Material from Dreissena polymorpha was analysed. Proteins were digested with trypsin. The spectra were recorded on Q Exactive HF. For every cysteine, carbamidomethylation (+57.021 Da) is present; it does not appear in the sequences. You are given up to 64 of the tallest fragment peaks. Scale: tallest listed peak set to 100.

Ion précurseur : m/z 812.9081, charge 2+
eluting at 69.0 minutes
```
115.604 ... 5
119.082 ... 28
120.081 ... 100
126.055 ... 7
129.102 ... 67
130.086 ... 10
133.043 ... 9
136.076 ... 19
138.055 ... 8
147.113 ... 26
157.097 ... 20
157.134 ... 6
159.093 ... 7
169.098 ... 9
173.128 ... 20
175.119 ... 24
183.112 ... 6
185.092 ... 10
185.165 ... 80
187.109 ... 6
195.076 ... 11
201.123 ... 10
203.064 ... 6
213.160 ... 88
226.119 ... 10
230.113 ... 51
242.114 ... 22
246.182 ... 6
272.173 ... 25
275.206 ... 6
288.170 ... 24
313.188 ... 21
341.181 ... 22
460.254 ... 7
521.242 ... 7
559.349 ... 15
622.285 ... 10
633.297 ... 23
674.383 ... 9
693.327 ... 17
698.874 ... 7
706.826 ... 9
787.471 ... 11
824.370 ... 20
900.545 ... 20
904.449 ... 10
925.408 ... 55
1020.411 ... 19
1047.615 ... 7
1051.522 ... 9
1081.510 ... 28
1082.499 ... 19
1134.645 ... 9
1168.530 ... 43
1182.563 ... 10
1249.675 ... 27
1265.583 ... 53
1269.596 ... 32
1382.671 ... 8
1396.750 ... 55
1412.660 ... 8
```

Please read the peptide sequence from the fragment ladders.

The 2+ precursor ion, m/z 812.9081, has neutral mass 1623.802 Da.

y series (read from the C-terminus; start 19.018, water plus a proton):
y1 147.113: +128.095 = K
y2 246.182: +99.069 = V
y4 521.242: +275.060 = tentatively C(+57.02) + D, order unknown
y5 622.285: +101.043 = T
y6 693.327: +71.042 = A
y7 824.370: +131.043 = M
y8 925.408: +101.038 = T
y 1081.510: +156.102 = tentatively R, or G + V, order unknown
y 1168.530: +87.020 = S
y 1265.583: +97.053 = P
y 1412.660: +147.077 = F
Delta mass, final y ion to intact peptide (MH+): 212.15 = tentatively L/I + V, order unknown

These singly charged ions give only part of the sequence: [212.15 Da]FPS[156.102 Da]TMAT[275.060 Da]VK.

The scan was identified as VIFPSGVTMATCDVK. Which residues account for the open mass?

- VI: calculated 212.152, observed 212.15
- GV: calculated 156.090, observed 156.102
- C[Carbamidomethyl]D: calculated 275.058, observed 275.060
Peptide mass: 1623.800 Da (calculated).

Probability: 99%
Peaks accounted for: 120.081: imm. F; 213.160: b2+; 185.165: a2+; 129.102: y1-H2O+; 925.408: y8+; 1265.583: y12+; 1168.530: y11+; 1081.510: y10+; 147.113: y1+; 633.297: y12++; 242.114: internal-PSG; 341.181: internal-PSGV; 157.097: internal-GV; 824.370: y7+; 173.128: internal-VT-CO; 693.327: y6+; 622.285: y5+; 185.092: internal-PS; 130.086: y1-NH3+; 201.123: internal-VT; 133.043: imm. C(cam); 706.826: y13++; 1412.660: y13+; 521.242: y4+; 246.182: y2+; 183.112: internal-VT-H2O
Looks chimeric with: TQFDSFLLDNGLKK, charge 2, m/z 813.43; its peaks: 230.113: b2+; 275.206: y2+; 674.383: y6+; 787.471: y7+; 900.545: y8+; 1047.615: y9+; 1134.645: y10+; 1249.675: y11+; 1396.750: y12+